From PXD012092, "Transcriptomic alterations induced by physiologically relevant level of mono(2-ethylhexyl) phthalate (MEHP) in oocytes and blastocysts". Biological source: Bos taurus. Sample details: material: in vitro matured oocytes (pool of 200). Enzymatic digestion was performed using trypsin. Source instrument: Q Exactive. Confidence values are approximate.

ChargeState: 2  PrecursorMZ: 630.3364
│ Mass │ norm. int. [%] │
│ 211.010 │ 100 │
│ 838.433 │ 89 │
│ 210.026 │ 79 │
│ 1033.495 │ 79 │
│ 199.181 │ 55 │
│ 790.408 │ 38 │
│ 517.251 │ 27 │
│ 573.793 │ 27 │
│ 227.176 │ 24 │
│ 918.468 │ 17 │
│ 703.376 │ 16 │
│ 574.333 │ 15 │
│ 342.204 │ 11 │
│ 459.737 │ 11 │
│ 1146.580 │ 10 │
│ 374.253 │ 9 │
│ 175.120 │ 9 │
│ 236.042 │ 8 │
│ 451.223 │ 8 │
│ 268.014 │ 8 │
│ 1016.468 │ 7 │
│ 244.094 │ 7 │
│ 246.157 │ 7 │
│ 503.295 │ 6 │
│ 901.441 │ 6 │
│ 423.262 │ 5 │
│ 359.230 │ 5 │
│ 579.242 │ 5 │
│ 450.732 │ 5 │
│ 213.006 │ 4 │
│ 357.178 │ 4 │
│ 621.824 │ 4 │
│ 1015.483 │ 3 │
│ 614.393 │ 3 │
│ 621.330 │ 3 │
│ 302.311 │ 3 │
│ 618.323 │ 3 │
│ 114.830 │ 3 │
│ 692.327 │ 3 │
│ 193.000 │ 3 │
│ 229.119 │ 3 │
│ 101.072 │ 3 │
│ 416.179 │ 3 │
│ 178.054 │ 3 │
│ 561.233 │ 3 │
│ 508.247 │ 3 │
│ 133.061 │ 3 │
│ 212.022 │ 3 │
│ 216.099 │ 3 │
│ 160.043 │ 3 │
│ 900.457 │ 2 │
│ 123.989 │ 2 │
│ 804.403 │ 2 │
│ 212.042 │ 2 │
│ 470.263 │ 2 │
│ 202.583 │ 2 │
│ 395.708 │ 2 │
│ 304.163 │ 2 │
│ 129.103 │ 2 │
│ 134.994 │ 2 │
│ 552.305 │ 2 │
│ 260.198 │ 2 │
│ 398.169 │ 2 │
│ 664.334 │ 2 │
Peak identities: 175.12 (y1) | 246.16 (y2) | 374.25 (y3) | 503.30 (y4) | 574.33 (y5) | 703.38 (y6) | 790.41 (y7) | 395.71 (y7 2+) | 918.47 (y8) | 459.74 (y8 2+) | 1033.50 (y9) | 517.25 (y9 2+) | 1146.58 (y10) | 573.79 (y10 2+) | 227.18 (b2) | 342.20 (b3) | 470.26 (b4) | 900.46 (y8-H2O) | 901.44 (y8-NH3) | 450.73 (y8-H2O 2+) | 451.22 (y8-NH3 2+) | 1015.48 (y9-H2O) | 1016.47 (y9-NH3) | 508.25 (y9-H2O 2+) | 199.18 (a2) | 621.33 (p-H2O 2+) | 621.82 (p-NH3 2+) | 216.10 (internal QS) | 229.12 (internal LD) | 244.09 (internal DQ) | 357.18 (internal LDQ) | 416.18 (internal QSEA) | 101.07 (imm Q)
Suggested sequence: ILDQSEAEKAR [secure, 99%]
Calculated mass: 1258.6517 Da
Precursor error: +5.2 ppm
Bonds covered: 10 of 10
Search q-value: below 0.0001
Source protein: Major vault protein (MVP, Q3SYU9)
Residues: 693-703
Organism: Bos taurus
Measured neutral mass: 1258.658 Da
Order not shown by the fragments: none